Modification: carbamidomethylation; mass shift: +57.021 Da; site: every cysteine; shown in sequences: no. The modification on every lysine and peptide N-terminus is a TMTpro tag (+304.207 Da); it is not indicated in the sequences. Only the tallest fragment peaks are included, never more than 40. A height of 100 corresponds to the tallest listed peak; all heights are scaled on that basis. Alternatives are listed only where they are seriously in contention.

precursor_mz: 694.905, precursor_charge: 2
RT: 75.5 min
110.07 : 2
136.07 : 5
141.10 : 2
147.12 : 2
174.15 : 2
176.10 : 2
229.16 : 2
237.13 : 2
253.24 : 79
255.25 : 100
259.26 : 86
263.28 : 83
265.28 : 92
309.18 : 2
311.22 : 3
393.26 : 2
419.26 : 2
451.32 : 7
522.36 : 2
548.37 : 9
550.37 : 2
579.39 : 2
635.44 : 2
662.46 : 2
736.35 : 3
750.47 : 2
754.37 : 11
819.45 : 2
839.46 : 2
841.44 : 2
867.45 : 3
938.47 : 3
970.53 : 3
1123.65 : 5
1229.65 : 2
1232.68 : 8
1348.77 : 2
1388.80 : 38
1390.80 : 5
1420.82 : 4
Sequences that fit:
1. NGYDLAK (confidence 0.90)
Modified residues: only the fixed ones; Intensity explained: 13%; Bonds covered: 5 of 6; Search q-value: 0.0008; Protein's organism: Cricetulus griseus
Identified fragments: {"451.32": "y1", "522.36": "y2", "635.44": "y3", "750.47": "y4", "419.26": "b1", "754.37": "b4", "867.45": "b5", "736.35": "b4-H2O", "839.46": "a5", "1388.80": "p", "136.07": "immonium Y"}

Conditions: Sample: Cricetulus griseus. Sample details: run type: fraction series; strain: CHO-K1 GS; material: cells; extract: tryptic peptides, high pH reversed-phase fraction; fraction: fraction 3. The digestion used trypsin. Measured on timsTOF Pro.